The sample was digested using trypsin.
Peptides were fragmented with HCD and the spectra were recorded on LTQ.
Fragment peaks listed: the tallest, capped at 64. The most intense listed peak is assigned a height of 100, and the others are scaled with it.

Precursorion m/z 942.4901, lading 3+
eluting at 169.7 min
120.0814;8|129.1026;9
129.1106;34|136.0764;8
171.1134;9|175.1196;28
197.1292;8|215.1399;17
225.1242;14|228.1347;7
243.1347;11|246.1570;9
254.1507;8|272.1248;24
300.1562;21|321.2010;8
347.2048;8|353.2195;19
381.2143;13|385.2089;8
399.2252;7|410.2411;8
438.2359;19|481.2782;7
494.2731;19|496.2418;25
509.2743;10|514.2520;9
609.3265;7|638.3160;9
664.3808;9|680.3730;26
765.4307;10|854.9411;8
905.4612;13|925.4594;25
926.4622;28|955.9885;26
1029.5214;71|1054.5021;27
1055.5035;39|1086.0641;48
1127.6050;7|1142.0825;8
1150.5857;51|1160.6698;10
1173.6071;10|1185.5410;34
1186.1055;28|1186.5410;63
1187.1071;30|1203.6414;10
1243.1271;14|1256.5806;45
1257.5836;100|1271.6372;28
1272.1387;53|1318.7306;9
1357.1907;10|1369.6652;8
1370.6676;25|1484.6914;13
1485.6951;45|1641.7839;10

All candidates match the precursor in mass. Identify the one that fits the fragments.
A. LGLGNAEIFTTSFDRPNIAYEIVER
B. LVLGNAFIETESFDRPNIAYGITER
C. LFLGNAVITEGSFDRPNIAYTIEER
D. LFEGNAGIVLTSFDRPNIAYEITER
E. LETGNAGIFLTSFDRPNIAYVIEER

Result: A, LGLGNAEIFTTSFDRPNIAYEIVER.

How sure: confident, 99%
Peaks accounted for: {"F immonium": 120.0814, "Y immonium": 136.0764, "b2": 171.1134, "y1": 175.1196, "int. GLG": 228.1347, "b5-17": 438.2359, "b6-17": 509.2743, "b7-17": 638.3160, "y11^2": 680.3730, "y14^2": 854.9411, "y15^2": 905.4612, "y16^2": 955.9885, "y17^2": 1029.5214, "y18^2": 1086.0641, "y19-17^2": 1142.0825, "y19^2": 1150.5857, "y20^2": 1186.1055, "y10": 1203.6414, "y21^2": 1243.1271, "y22^2": 1271.6372, "y22^2 13C": 1272.1387}
Probably mixed in: ELGVDIAMEC[Carbamidomethyl]TGIFTAR, charge 2, m/z 941.96; its peaks: b2 243.1347, y2 246.1570, b3 300.1562, y3 347.2048, b4 399.2252, y4 494.2731, b5 514.2520, y6 664.3808, y7 765.4307, y8 925.4594, y9 1054.5021, y10 1185.5410, y11 1256.5806, y12 1369.6652, y13 1484.6914